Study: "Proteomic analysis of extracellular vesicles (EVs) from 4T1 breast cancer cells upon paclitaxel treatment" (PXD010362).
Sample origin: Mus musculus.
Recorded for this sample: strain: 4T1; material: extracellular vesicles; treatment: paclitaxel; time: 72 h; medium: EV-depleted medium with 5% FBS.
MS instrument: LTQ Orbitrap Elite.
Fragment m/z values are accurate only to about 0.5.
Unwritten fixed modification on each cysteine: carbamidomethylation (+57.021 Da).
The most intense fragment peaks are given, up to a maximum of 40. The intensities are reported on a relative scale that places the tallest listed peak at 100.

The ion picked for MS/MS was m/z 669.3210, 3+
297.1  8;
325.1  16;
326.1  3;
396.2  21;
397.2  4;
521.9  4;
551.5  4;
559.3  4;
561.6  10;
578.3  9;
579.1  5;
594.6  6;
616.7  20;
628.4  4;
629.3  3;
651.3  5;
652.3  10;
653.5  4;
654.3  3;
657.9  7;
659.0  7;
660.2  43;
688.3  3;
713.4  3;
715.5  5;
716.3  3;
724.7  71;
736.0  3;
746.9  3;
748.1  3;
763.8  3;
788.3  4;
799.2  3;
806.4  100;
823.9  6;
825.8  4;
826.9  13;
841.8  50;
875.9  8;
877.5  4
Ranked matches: unassigned
Neutral mass: 2004.941 Da